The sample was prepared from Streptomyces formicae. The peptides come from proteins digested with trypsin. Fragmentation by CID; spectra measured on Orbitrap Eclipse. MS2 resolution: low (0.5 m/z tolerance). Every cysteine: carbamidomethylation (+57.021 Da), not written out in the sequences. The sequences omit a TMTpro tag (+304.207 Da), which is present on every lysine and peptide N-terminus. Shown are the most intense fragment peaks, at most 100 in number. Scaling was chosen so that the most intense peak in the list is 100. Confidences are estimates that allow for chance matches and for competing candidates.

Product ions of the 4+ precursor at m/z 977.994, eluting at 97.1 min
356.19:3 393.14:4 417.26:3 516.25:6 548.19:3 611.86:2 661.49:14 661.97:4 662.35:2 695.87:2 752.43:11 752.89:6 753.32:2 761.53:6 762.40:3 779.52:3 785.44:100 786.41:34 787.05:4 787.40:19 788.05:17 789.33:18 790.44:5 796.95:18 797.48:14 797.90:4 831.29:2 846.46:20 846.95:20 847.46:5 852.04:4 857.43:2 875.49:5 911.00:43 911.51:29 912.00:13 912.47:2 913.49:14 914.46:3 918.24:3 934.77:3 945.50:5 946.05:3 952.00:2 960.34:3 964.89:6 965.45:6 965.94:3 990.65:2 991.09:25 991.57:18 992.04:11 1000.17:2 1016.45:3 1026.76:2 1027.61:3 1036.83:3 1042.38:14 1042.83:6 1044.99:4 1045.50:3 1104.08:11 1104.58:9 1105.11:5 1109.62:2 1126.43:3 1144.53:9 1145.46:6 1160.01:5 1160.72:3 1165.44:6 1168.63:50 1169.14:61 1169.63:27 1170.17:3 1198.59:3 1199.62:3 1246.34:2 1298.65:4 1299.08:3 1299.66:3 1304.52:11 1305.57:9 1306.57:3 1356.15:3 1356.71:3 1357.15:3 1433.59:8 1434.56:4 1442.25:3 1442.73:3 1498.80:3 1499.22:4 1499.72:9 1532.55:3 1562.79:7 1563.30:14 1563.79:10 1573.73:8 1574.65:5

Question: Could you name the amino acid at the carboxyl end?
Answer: Arginine, written R.

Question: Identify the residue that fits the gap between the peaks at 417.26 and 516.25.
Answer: Between the peaks lies a gap of 98.99, matching valine (V), for which the residue mass is 99.07.

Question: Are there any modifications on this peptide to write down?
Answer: No, none to report.

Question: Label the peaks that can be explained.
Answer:
| m/z | ion |
|---|---|
| 417.26 | y3+ |
| 516.25 | y4+ |
| 661.49 | b10++ |
| 785.44 | y7+ |
| 786.41 | y7+ 13C |
| 796.95 | b13++ |
| 846.46 | b14++ |
| 875.49 | b6+ |
| 911.00 | b15++ |
| 913.49 | y8+ |
| 914.46 | y8+ 13C |
| 991.09 | b16++ |
| 1044.99 | y18++ |
| 1104.08 | b18++ |
| 1168.63 | b19++ |
| 1198.59 | y11+ |
| 1298.65 | b21++ |
| 1356.15 | b22++ |
| 1442.25 | b24++ |
| 1498.80 | b25++ |
| 1562.79 | b26++ |
| 1573.73 | y14+ |
| 1574.65 | y14+ 13C |

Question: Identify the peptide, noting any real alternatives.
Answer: ELGSALPHLVSLAVECPEEPYDGDLQPGDVELR
Estimated confidence: confident, 99%
Not ruled out: none in contention

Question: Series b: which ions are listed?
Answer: b6, b10, b13, b14, b15, b16, b18, b19, b21, b22, b24, b25 and b26.